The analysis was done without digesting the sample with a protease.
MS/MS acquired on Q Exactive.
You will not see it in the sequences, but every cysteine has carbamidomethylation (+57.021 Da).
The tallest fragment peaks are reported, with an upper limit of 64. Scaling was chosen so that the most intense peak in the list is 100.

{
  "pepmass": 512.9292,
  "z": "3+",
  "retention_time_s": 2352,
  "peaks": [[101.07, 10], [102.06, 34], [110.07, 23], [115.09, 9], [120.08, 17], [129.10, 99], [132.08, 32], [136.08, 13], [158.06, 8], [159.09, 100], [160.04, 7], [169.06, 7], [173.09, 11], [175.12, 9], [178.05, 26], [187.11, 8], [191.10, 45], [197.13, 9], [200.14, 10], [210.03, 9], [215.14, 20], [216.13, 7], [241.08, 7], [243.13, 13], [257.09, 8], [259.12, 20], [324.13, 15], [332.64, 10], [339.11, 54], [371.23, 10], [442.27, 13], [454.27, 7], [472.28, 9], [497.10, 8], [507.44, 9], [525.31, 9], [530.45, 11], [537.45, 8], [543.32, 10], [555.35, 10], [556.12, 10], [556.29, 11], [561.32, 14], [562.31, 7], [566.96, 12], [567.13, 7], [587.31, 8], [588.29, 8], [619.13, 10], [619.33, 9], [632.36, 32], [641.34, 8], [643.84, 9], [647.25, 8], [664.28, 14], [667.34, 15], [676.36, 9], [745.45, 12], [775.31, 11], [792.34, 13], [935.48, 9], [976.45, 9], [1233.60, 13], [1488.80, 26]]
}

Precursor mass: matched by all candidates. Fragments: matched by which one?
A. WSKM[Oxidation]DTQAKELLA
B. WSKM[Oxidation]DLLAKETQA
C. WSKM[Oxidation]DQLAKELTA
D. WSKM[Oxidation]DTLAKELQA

Answer C: WSKM[Oxidation]DQLAKELTA.

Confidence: firm, 98%
Fragment matches: immonium Q at 101.07, immonium E at 102.06, immonium W at 159.09, y2-H2O at 173.09, y2 at 191.10, b5-NH3^2 at 324.13, b5^2 at 332.64, internal-KEL at 371.23, internal-LAKE at 442.27, y5-H2O at 543.32, y5 at 561.32, y6 at 632.36, b5-NH3 at 647.25, b5 at 664.28, y12-NH3^2 at 667.34, y7 at 745.45, b6-NH3 at 775.31, b6 at 792.34, b8 at 976.45, b10 at 1233.60